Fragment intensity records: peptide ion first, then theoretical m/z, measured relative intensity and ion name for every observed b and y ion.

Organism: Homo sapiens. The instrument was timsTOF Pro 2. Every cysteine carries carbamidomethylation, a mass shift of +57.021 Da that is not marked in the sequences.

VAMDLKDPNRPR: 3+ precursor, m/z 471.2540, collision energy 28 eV
320.188 [100][y5^2+] 428.273 [39][y3] 441.749 [26][y7^2+] 498.291 [5][y8^2+] 555.804 [35][y9^2+] 621.325 [86][y10^2+]
639.369 [22][y5] 656.843 [45][y11^2+] 773.386 [5][b7]

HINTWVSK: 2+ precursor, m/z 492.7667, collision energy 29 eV
251.150 [12][b2] 333.213 [48][y3] 466.241 [23][b4] 519.293 [45][y4] 620.340 [60][y5] 652.320 [68][b5]
734.383 [100][y6] 751.389 [22][b6] 847.467 [25][y7]

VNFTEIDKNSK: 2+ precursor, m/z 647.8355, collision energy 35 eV
348.188 [100][y3] 476.283 [27][y4] 591.310 [76][y5] 704.394 [95][y6] 1081.552 [49][y9] 1195.595 [76][y10]

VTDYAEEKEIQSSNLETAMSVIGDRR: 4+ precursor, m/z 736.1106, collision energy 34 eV
201.123 [33][b2] 252.138 [54][y4^2+] 316.150 [45][b3] 331.220 [85][y2] 467.250 [53][y8^2+] 502.769 [100][y9^2+]
503.268 [22][y4] 533.240 [61][b9^2+] 550.251 [60][b5] 553.293 [28][y10^2+] 589.782 [26][b10^2+] 616.353 [19][y5]
617.814 [38][y11^2+] 674.356 [10][y12^2+] 731.378 [37][y13^2+] 740.844 [22][b13^2+] 774.894 [47][y14^2+] 802.453 [34][y7]
818.410 [11][y15^2+] 854.407 [37][b15^2+] 882.439 [36][y16^2+] 933.493 [9][y8] 938.981 [38][y17^2+] 1003.502 [84][y18^2+]
1004.531 [39][y9] 1004.971 [33][b18^2+] 1065.474 [33][b9] 1067.550 [31][y19^2+] 1114.007 [18][b20^2+] 1132.071 [60][y20^2+]
1178.558 [18][b10] 1196.592 [29][y21^2+] 1232.111 [46][y22^2+] 1234.621 [35][y11]

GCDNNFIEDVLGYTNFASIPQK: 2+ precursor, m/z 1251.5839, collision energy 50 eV
372.224 [85][y3] 485.308 [100][y4] 643.377 [15][y6] 790.446 [40][y7] 904.489 [15][y8] 1164.463 [54][b10]
1168.600 [42][y10] 1225.621 [17][y11] 1277.547 [66][b11] 1552.801 [15][y14] 1681.843 [17][y15]